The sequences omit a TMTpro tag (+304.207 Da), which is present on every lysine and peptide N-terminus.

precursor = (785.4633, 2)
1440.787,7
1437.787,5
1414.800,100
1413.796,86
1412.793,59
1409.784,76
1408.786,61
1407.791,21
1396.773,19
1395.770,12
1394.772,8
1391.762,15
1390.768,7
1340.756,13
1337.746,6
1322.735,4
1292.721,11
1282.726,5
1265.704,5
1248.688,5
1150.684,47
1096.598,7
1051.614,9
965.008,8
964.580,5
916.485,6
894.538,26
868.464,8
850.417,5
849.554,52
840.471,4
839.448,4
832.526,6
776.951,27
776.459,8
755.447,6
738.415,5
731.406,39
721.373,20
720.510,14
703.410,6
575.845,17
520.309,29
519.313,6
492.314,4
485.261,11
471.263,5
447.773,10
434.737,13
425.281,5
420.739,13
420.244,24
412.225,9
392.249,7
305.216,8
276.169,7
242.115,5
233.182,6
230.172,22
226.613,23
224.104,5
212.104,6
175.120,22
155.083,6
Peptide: DVSDEKLR (near certain)
Modifications: only the fixed ones
Formula: C55[13C]14H118N14[15N]4O22
Error: +6.4 ppm
Explained intensity: 26%
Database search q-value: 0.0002
Neutral mass: 1568.912 Da
Peak labels: 175.120 [y1] | 305.216 [whole tag] | 392.249 [a1] | 420.244 [b1] | 425.281 [y4++] | 519.313 [b2] | 575.845 [y7++] | 720.510 [y3] | 721.373 [b4] | 776.459 [precursor-H2O++] | 776.951 [precursor-NH3++] | 832.526 [y4-NH3] | 849.554 [y4] | 850.417 [b5] | 964.580 [y5] | 1051.614 [y6] | 1150.684 [y7] | 1265.704 [b6-NH3] | 1282.726 [b6]

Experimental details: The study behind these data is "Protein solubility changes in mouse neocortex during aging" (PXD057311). The biological source of the sample is Mus musculus. Conditions of this sample: run type: fraction series; material: neocortex; fraction: basic pH fraction 54. The proteins had been digested by trypsin. Fragment spectra were generated by HCD and measured on Orbitrap Exploris 480.